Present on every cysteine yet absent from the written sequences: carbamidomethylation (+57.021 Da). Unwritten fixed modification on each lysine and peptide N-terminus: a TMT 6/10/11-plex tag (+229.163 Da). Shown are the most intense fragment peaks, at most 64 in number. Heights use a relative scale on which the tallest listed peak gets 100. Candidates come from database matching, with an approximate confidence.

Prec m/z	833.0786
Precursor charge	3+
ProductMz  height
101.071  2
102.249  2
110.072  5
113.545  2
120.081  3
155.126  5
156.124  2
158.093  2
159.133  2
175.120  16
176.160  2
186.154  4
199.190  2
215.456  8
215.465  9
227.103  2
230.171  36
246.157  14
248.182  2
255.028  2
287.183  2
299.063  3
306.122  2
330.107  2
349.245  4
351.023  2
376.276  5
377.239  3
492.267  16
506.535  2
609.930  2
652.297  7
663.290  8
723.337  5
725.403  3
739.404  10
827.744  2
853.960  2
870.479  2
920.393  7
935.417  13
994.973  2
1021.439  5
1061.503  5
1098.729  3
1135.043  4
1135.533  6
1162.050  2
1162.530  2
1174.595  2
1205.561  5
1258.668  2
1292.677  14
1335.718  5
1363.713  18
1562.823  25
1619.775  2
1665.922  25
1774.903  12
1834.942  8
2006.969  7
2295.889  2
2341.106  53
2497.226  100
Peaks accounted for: 175.120 is y1 +R; 246.157 is y2 +A; 663.290 is y5 +QCE; 920.393 is y7 +QE; 1021.439 is y8 +T; 1205.561 is y10 +AI; 1562.823 is y11 +K; 1774.903 is y13 +PD; 377.239 is b1 +F; 492.267 is b2 +D; 652.297 is b3 +C; 723.337 is b4 +A; 935.417 is b6 +PD; 1292.677 is b7 +K; 1363.713 is b8 +A; 1834.942 is b12; 158.093 is y1-NH3; 994.973 is y15-NH3²⁺; 349.245 is a1; 1335.718 is a8; 2497.226 is precursor; 101.071 is Imm-Q; 120.081 is Imm-F; 230.171 is whole tag
Assignment: FDCAPDKAITQEQCEAR
Est. probability: 99%
Chemical formula: C99[13C]8H171N27[15N]2O35S2
Measured neutral mass: 2496.214 Da

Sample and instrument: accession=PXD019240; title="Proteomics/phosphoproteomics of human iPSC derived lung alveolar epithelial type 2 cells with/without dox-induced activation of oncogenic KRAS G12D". Material from Homo sapiens was analysed. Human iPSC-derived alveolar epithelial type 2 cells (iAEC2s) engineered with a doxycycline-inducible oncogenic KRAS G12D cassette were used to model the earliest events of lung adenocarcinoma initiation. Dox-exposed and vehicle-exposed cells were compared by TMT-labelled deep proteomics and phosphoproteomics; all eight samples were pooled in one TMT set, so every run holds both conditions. Recorded for this sample: strain: iPSC line with NKX2-1 GFP and SFTPC tdTomato reporters; material: iPSC-derived alveolar epithelial type 2 cells; genotype: doxycycline-inducible KRAS G12D in AAVS1; extract: whole proteome; tmt mix: doxycycline vs vehicle. The proteins underwent trypsin digestion. Instrument of acquisition: Q Exactive HF-X. Note that fragments of known charge are reported as if singly charged.